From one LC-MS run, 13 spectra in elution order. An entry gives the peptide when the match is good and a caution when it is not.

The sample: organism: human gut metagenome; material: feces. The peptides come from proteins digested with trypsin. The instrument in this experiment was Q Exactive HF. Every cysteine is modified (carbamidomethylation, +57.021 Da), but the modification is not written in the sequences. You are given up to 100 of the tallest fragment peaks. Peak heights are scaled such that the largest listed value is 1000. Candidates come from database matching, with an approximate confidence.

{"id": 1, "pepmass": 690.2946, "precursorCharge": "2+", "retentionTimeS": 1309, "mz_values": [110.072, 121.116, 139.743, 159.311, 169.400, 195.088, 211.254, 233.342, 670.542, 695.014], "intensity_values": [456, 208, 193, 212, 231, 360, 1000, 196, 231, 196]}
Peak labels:
195.088: b2
110.072: imm. H
Rank 1: HGSDSGVYDTEGR
Probability: 0.60

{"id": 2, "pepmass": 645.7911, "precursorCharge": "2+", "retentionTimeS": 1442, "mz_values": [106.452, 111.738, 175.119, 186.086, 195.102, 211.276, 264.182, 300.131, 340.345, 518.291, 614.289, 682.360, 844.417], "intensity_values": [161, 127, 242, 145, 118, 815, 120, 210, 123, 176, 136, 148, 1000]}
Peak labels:
175.119: y1
518.291: y4
844.417: y7
186.086: b2
300.131: b3
Rank 1: ANNM[+15.9949]PNDTIER
Probability: 0.99
Monoisotopic mass: 1289.5670 Da
Backbone bonds with an ion: 5 of 10
Residues whose order the peaks leave open: A1-N2, P5-D7, T8-E10

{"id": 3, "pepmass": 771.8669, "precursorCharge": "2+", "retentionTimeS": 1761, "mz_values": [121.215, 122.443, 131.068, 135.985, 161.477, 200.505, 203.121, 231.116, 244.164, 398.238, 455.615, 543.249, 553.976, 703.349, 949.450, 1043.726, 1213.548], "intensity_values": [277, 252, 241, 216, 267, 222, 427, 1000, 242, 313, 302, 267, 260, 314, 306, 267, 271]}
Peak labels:
703.349: y7
543.249: y10^2
1213.548: y11
231.116: b2
203.121: a2
Rank 1: MVVQHNMAASNANR
Probability: 0.90
Monoisotopic mass: 1541.7191 Da
Backbone bonds with an ion: 4 of 13
Residues whose order the peaks leave open: M1-V2, H5-M7, A8-R14

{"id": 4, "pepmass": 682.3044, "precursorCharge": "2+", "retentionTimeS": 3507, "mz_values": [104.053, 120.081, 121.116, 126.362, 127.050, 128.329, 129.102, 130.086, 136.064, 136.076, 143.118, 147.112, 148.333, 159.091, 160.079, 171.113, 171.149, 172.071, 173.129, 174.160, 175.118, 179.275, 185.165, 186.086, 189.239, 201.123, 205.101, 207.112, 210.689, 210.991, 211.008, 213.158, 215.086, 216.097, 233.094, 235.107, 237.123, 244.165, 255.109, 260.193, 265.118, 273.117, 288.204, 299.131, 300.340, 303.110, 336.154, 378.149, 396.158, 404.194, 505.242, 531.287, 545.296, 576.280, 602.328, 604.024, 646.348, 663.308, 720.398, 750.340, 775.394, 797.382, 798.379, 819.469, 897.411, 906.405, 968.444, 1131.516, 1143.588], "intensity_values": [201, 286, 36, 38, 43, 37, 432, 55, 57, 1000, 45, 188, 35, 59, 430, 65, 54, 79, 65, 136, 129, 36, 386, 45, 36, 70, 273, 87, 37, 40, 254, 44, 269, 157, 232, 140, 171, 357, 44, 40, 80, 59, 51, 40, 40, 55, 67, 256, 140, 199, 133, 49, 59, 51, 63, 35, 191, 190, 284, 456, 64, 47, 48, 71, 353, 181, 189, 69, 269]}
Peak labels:
147.112: y1
244.165: y2
404.194: y3
505.242: y4
576.280: y5
663.308: y6
750.340: y7
897.411: y8
968.444: y9
1131.516: y10
233.094: b2
396.158: b3
129.102: y1-H2O
130.086: y1-NH3
215.086: b2-H2O
378.149: b3-H2O
205.101: a2
207.112: int. YA-CO
235.107: int. YA
237.123: int. TY-CO
265.118: int. TY
336.154: int. TYA
104.053: imm. M
120.081: imm. F
136.076: imm. Y
Rank 1: MTYAFSSATCPK
Probability: 0.99
Monoisotopic mass: 1362.5948 Da
Backbone bonds with an ion: 10 of 11
Residues whose order the peaks leave open: M1-T2

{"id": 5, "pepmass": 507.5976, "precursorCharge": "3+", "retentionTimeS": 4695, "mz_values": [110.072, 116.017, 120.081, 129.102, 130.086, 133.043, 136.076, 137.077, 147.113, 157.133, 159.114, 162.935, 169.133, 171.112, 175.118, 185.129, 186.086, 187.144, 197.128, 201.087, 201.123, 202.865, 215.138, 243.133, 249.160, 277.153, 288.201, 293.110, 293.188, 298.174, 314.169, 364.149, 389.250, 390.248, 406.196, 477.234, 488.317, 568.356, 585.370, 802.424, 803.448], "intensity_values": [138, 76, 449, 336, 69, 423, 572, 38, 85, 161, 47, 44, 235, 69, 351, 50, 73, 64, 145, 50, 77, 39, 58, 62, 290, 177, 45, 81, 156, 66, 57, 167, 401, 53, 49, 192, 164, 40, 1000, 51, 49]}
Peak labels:
175.118: y1
288.201: y2
389.250: y3
488.317: y4
585.370: y5
293.188: y5^2
802.424: y7
277.153: b2
406.196: b3
477.234: b4
249.160: a2
157.133: int. AL-CO
169.133: int. PV-CO
185.129: int. AL
187.144: int. TI-CO
197.128: int. PV
201.087: int. EA
201.123: int. VT
215.138: int. TI
243.133: int. LE
293.110: int. YE
298.174: int. PVT
314.169: int. EAL
364.149: int. YEA
133.043: imm. C(cam)
136.076: imm. Y
137.077: imm. Y isotope
Rank 1: LYEALEGCPVTIR
Probability: 0.99
Monoisotopic mass: 1519.7705 Da
Backbone bonds with an ion: 9 of 12
Residues whose order the peaks leave open: L1-Y2, L5-E6, G7-C8

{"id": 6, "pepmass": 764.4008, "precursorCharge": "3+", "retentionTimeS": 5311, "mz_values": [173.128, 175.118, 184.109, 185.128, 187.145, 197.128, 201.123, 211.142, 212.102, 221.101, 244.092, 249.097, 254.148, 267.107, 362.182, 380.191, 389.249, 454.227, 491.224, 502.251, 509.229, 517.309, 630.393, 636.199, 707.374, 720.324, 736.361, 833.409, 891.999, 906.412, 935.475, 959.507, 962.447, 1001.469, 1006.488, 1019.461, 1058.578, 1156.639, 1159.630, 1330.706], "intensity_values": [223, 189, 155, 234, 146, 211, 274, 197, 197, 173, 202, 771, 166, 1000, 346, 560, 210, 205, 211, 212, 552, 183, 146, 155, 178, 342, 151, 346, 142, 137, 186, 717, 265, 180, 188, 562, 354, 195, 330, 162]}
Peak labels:
389.249: y3
517.309: y4
630.393: y5
959.507: y8
1058.578: y9
1159.630: y10
891.999: y16^2
267.107: b2
380.191: b3
509.229: b4
720.324: b6
833.409: b7
962.447: b8
1019.461: b9
249.097: b2-H2O
362.182: b3-H2O
491.224: b4-H2O
1001.469: b9-H2O
173.128: int. TV-CO
185.128: int. AI
201.123: int. TV
212.102: int. PN
454.227: int. LEPN
Rank 1: EHLEPNLEGLTVEEAIQNKK
Probability: 0.99
Monoisotopic mass: 2290.1805 Da
Backbone bonds with an ion: 13 of 19
Residues whose order the peaks leave open: E1-H2, P5-N6, E13-A15, N18-K20

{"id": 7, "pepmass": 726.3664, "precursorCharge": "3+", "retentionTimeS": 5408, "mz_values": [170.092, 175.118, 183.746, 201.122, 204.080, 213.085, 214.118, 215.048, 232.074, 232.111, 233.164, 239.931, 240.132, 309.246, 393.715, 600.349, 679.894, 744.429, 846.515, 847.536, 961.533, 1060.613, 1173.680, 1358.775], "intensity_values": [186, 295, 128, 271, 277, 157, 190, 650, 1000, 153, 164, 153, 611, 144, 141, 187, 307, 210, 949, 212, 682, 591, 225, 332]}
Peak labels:
846.515: y7
961.533: y8
1060.613: y9
1173.680: y10
1358.775: y13
679.894: y13^2
232.074: b2
201.122: y2-NH3
204.080: a2
214.118: int. VN
Rank 1: ACVNMDQGGAIVDLRPYVAK
Probability: 0.90
Monoisotopic mass: 2176.0769 Da
Backbone bonds with an ion: 6 of 19
Residues whose order the peaks leave open: A1-C2, V3-Q7, G8-A10, L14-K20

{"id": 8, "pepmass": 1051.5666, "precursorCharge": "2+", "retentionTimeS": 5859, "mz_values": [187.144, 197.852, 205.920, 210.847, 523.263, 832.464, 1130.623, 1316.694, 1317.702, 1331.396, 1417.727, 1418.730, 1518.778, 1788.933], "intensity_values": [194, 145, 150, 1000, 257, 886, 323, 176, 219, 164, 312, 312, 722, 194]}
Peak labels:
523.263: y4
832.464: y7
1130.623: y10
1316.694: y12
1417.727: y13
1518.778: y14
1788.933: y17
187.144: a2
1317.702: y12 isotope
1418.730: y13 isotope
Rank 1: TLVGNVTTGEANLPIVANYR
Probability: 0.90
Monoisotopic mass: 2101.1168 Da
Backbone bonds with an ion: 7 of 19
Residues whose order the peaks leave open: T1-V3, G4-V6, G9-E10, A11-L13, P14-V16, A17-R20

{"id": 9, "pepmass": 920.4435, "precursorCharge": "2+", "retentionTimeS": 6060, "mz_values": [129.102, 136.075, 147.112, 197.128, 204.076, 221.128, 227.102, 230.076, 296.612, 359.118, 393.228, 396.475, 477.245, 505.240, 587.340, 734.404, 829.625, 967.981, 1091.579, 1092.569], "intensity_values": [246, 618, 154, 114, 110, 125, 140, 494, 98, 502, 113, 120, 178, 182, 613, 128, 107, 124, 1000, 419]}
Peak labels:
147.112: y1
587.340: y5
734.404: y6
1091.579: y9
230.076: b2
359.118: b3
129.102: y1-H2O
227.102: int. PE
505.240: int. PPYF
136.075: imm. Y
Rank 1: NDELNYPPYFPELTK
Probability: 0.90
Monoisotopic mass: 1838.8727 Da
Backbone bonds with an ion: 6 of 14
Residues whose order the peaks leave open: N1-D2, L4-Y6, P7-Y9, P11-T14

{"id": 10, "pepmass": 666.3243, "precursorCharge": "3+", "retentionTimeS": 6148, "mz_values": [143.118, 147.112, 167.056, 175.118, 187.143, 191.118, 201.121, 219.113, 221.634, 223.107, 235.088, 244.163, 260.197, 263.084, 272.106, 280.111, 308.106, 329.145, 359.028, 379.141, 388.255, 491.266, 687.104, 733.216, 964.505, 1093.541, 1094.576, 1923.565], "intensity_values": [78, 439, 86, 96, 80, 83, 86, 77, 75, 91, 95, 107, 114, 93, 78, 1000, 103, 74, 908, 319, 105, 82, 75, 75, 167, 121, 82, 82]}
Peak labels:
147.112: y1
260.197: y2
388.255: y4
964.505: y10
1093.541: y11
308.106: b2
379.141: b3
280.111: a2
191.118: int. FA-CO
219.113: int. FA
329.145: int. AAEG
Rank 1: CFAFLAGHESFAAAEGAIK
Probability: 0.90
Monoisotopic mass: 1995.9513 Da
Backbone bonds with an ion: 7 of 18
Residues whose order the peaks leave open: C1-F2, F4-H8, S10-E15, G16-A17

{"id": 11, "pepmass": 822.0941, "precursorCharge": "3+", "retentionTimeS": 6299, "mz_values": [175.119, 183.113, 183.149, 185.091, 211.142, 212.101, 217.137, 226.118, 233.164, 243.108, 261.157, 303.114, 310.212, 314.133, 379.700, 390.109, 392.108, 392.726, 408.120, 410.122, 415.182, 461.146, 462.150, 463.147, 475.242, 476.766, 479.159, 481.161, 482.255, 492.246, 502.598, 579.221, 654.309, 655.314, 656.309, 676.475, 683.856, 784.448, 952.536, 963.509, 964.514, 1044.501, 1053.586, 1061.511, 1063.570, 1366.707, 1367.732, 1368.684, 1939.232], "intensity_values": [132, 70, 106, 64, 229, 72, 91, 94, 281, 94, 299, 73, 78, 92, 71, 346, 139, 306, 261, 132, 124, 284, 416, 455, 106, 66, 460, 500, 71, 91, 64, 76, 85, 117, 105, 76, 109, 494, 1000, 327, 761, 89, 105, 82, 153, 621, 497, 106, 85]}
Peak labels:
175.119: y1
475.242: y3
784.448: y6
392.726: y6^2
952.536: y8
476.766: y8^2
1053.586: y9
1366.707: y12
683.856: y12^2
261.157: b2
233.164: a2
310.212: int. PLV
314.133: int. PSE
415.182: int. PSET
Rank 1: IFFANQTYLPSETPAPLVHYR
Probability: 0.90
Monoisotopic mass: 2463.2587 Da
Backbone bonds with an ion: 7 of 20
Residues whose order the peaks leave open: I1-F2, F3-L9, P10-E12, P14-A15, P16-V18, H19-Y20

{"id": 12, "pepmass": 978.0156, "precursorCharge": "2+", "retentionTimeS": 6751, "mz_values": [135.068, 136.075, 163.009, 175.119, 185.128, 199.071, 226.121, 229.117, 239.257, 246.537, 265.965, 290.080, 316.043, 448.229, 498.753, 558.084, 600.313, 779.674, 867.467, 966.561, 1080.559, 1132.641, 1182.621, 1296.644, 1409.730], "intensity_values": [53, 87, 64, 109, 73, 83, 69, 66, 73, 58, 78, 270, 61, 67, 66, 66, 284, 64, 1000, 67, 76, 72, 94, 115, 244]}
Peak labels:
175.119: y1
600.313: y5
867.467: y8
1080.559: y10
1296.644: y12
1409.730: y13
185.128: b2
229.117: int. LD
Rank 1: ALFDVLDTNVPGLPQAER
Probability: 0.90
Monoisotopic mass: 1954.0160 Da
Backbone bonds with an ion: 7 of 17
Residues whose order the peaks leave open: A1-L2, F3-V5, D7-T8, N9-V10, P11-L13, P14-E17

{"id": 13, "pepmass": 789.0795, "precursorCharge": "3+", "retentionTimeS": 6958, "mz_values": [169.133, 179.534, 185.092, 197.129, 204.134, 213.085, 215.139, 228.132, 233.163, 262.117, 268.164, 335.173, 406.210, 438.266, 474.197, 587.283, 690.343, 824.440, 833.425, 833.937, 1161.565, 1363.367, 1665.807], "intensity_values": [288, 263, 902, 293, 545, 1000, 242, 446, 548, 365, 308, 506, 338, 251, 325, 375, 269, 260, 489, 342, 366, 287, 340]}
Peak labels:
204.134: y2
335.173: y3
406.210: y4
833.425: y17^2
213.085: b2
474.197: b4
587.283: b5
824.440: y17-H2O^2
185.092: a2
169.133: int. PV-CO
197.129: int. PV
228.132: int. NL
262.117: int. FN
268.164: int. PVA
Rank 1: DPFNLIPVALGHEGTGEIVAMGK
Probability: 0.90
Monoisotopic mass: 2364.2148 Da
Backbone bonds with an ion: 7 of 22
Residues whose order the peaks leave open: D1-P2, F3-N4, P7-V19, G22-K23